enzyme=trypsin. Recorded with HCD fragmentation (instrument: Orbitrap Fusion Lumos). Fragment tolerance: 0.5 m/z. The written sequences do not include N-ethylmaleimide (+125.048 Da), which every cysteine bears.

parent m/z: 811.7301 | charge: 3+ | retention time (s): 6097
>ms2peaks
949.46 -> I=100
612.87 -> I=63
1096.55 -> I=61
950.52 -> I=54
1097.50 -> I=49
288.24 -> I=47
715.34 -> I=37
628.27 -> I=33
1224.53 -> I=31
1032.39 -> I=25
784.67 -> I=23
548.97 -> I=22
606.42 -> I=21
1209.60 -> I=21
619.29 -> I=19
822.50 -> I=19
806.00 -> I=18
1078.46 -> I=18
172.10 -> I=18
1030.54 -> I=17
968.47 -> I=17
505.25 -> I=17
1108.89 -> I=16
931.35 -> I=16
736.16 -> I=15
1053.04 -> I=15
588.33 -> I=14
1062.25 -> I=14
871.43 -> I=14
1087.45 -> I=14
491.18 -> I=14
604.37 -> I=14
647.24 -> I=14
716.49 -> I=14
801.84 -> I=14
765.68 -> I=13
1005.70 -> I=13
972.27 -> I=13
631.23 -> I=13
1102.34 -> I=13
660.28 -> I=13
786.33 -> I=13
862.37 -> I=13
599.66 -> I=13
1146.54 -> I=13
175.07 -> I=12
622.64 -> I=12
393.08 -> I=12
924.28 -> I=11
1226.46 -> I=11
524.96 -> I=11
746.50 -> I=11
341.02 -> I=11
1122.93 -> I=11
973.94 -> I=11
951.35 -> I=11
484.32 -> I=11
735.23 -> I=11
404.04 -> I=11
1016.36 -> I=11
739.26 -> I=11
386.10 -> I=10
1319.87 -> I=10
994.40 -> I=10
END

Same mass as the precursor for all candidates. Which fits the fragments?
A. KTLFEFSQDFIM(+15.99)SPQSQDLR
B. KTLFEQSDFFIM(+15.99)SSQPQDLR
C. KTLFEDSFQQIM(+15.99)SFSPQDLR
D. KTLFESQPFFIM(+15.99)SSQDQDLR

C.

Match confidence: 99%
Fragment assignments: y1 175.07 | y2 288.24 | y5 628.27 | y6 715.34 | y7 862.37 | y8 949.46 | y10 1209.60 | b3(2+) 172.10 | b5 619.29 | b8 968.47 | b10 1224.53 | b10(2+) 612.87 | b13(2+) 786.33 | b9(2+) or y9(2+) 548.97 | b11-H2O(2+) or y11-H2O(2+) 660.28 | y9-H2O or b9-H2O 1078.46 | b9 or y9 1096.55 | p-H2O(3+) 806.00 | y6 13C 716.49 | y8 13C 950.52